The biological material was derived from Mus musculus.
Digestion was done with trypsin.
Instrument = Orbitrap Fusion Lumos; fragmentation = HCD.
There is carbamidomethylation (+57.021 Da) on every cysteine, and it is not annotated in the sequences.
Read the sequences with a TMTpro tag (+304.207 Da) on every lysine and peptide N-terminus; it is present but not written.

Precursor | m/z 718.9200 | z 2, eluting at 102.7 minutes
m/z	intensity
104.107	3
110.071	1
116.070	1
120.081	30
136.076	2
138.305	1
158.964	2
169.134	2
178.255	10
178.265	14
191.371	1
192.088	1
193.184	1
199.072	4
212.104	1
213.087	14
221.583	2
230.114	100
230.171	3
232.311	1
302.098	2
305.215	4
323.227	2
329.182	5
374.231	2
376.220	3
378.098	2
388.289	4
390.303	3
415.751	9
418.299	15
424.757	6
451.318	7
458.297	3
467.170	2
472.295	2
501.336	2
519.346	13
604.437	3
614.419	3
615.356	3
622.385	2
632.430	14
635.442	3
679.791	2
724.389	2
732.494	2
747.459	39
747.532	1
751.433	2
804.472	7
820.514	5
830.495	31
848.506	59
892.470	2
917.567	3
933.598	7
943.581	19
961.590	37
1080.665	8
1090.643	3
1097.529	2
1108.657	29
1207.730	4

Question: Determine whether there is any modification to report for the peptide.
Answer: Modifications to report: none.

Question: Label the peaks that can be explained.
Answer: 230.114 y2 +PN, 329.182 y3 +V, 418.299 b1 +L, 519.346 b2 +T, 632.430 b3 +L, 747.459 b4 +D, 848.506 b5 +T, 961.590 b6 +I, 1108.657 b7 +F, 1207.730 b8 +V, 212.104 y2-H2O, 213.087 y2-NH3, 501.336 b2-H2O, 614.419 b3-H2O, 830.495 b5-H2O, 943.581 b6-H2O, 1090.643 b7-H2O, 390.303 a1, 604.437 a3, 820.514 a5, 933.598 a6, 1080.665 a7, 120.081 imm. F, 305.215 whole tag

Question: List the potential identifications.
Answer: LTLDTIFVPN (prob. 0.99)